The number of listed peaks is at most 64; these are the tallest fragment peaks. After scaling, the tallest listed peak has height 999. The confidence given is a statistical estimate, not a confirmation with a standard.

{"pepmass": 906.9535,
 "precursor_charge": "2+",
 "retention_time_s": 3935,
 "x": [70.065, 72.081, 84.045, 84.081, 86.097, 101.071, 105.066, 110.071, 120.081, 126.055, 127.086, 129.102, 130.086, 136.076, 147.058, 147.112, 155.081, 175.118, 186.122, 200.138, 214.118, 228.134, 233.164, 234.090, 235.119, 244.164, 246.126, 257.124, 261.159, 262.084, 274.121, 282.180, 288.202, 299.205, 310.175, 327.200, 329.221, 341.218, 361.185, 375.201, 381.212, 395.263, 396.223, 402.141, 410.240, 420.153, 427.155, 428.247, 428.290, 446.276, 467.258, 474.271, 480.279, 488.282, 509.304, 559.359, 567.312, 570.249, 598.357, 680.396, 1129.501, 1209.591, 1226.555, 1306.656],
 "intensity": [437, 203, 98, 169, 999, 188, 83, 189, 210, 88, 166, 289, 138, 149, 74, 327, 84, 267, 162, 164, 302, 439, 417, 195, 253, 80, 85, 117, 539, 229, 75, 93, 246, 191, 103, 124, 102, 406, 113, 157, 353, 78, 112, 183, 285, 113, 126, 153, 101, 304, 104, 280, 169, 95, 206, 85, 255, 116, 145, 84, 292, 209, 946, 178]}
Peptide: IFVGGIPHNC[Propionamide]GETELR - 0.90
Molecular formula: C79H125N23O24S; Theoretical neutral mass: 1811.8989 Da; Error: -3.5 ppm; Bonds covered: 6 of 15; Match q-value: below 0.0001; Source protein: DAZ-associated protein 1 (DAZAP1, Q96EP5); Position in protein: 115-130; Measured neutral mass: 1811.892 Da; Order not fixed by the main ion series: I1-F2, V3-G5, H8-E14
Annotated peaks: 70.07 immonium P, 72.08 immonium V, 84.05 immonium E-H2O, 86.10 immonium L/I, 110.07 immonium H, 120.08 immonium F, 175.12 y1, 214.12 int(VGG), 228.13 int(GGI), 233.16 a2, 261.16 b2, 288.20 y2, 327.20 int(VGGI), 361.19 int(FVGG), 446.28 a5, 474.27 b5, 1129.50 y9, 1226.56 y10

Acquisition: This sample is of Homo sapiens origin. Recorded for this sample: strain: SH-SY5Y; material: cell lysate tryptic digest (pooled, untreated cells); treatment: none (unconverted control digest); dose: none. Peptides were produced with trypsin as the protease. Measured on Q Exactive.